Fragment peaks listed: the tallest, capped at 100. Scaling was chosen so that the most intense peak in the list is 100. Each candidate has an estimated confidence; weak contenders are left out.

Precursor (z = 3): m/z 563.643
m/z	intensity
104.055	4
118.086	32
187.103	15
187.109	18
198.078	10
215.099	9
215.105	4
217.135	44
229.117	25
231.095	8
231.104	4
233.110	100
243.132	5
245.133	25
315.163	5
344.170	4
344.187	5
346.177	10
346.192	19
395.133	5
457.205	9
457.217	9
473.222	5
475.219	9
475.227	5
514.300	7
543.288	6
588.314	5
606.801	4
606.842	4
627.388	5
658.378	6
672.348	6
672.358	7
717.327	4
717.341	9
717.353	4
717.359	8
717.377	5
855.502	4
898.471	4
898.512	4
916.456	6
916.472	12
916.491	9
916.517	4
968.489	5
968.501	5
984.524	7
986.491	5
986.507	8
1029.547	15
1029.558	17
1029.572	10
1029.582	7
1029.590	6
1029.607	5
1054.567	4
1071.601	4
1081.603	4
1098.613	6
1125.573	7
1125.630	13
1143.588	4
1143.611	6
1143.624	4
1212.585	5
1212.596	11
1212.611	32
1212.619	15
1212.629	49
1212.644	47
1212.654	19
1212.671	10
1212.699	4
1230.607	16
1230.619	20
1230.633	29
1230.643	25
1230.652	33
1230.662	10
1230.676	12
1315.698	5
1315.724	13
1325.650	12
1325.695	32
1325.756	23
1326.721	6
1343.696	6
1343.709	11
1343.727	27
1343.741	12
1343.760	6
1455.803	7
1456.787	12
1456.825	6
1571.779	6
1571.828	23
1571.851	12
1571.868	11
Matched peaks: y1 +V = 118.086, y2 +D = 233.110, y3 +I = 346.192, y12 = 1343.741, b2 +ML = 245.133, b3 +T = 346.177, b4 +E = 475.219, b5 +L = 588.314, b6 +E = 717.353, b8 +KA = 916.472, b9 +L = 1029.558, b10 +N = 1143.611, b11 +S = 1230.643, b12 +I = 1343.727, b12^2+ = 672.358, b13 +I = 1456.825, b14 +D = 1571.828, y2-H2O = 215.105, y12-H2O = 1325.756, b4-H2O = 457.217, b8-H2O = 898.471, b11-H2O = 1212.629, b12-H2O = 1325.695, b12-NH3 = 1326.721, a2 = 217.135, a12 = 1315.724, internal ID = 229.117, internal TE = 231.095, internal EL = 243.132, internal LNS = 315.163, internal TELE = 473.222, imm. M = 104.055
Plausible peptides:
1. MLTELEKALNSIIDV [99%]
Modifications: none
Elemental formula: C74H129N17O25S
Explained intensity: 47%
Backbone bonds with an ion: 12 of 14
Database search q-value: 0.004
Observed mass: 1687.907 Da
Order taken from the database: M1-L2, K7-A8

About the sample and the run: Origin (species): Homo sapiens. Conditions of this sample: run type: fraction series; strain: IHW09084; material: HLA-homozygous B lymphoblastoid cells; medium: RPMI with 15% fetal bovine serum and sodium pyruvate; extract: HLA-DQ-bound peptides (SPVL3 antibody affinity eluate); fraction: RP-HPLC fraction 16. No protease step here; the peptides were measured undigested. The instrument used was TripleTOF 5600.